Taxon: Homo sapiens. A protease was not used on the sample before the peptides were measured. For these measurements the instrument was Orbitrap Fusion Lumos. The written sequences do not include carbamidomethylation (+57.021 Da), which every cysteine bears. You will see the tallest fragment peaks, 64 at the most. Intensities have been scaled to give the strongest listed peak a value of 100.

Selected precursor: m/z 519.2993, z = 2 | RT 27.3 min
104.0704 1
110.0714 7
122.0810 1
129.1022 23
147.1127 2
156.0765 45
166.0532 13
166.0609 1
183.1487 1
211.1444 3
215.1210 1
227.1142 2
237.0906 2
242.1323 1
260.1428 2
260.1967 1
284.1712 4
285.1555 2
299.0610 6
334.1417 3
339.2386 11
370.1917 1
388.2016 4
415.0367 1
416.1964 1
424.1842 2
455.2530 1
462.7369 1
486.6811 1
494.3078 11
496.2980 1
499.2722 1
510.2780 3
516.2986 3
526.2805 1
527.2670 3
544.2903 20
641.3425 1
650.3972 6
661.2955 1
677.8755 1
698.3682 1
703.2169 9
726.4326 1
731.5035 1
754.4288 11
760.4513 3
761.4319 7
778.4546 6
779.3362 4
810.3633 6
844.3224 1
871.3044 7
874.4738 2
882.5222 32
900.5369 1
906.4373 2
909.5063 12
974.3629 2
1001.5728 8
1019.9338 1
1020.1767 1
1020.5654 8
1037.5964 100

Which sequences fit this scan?
  KMQGVPLKH, 0.99

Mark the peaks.
y1 156.0765
y2 284.1712
y4 494.3078
y6 650.3972
y7 778.4546
y8++ 455.2530
b2 260.1428
b3 388.2016
b5 544.2903
b6 641.3425
b7 754.4288
b8 882.5222
y7-NH3 761.4319
b2-H2O 242.1323
b3-H2O 370.1917
b5-H2O 526.2805
b5-NH3 527.2670
a5 516.2986
a7 726.4326
prec 1037.5964
int PL-CO 183.1487
int PL 211.1444
int QGV 285.1555
int PLK 339.2386
int MQGV 416.1964
imm(H) 110.0714

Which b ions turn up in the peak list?
b2, b3, b5, b6, b7 and b8.

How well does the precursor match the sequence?
The m/z should be 519.2999 in theory, so the error is -1.1 ppm.